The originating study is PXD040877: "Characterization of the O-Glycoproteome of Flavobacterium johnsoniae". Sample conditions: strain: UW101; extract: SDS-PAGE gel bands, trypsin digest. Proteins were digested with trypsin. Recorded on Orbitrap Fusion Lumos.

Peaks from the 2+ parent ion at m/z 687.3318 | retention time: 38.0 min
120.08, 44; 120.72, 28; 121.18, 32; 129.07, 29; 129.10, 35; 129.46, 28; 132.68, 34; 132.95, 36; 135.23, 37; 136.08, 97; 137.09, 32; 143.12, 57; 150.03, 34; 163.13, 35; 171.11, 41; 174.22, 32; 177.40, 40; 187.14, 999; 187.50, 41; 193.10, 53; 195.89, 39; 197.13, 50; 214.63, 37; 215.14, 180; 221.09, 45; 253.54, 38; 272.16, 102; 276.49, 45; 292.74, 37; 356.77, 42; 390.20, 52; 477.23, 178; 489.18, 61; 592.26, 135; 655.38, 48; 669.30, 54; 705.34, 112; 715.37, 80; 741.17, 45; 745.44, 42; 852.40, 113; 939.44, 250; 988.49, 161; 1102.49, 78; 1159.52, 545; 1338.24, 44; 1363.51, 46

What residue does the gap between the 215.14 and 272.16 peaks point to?
The gap is 57.02, which matches glycine (G), residue mass 57.02.

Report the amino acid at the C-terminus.
Lysine, written K.

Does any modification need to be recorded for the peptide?
None to report.

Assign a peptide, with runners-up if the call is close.
  TIGYSFLDSNEK (secure)

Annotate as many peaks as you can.
mz,ion
390.20,y_3
477.23,y_4
592.26,y_5
705.34,y_6
852.40,y_7
939.44,y_8
1159.52,y_10
215.14,b_2
272.16,b_3
129.10,y_1-H2O
197.13,b_2-H2O
187.14,a_2
143.12,internal IG-CO
171.11,internal IG
193.10,internal GY-CO
221.09,internal GY
120.08,imm F
136.08,imm Y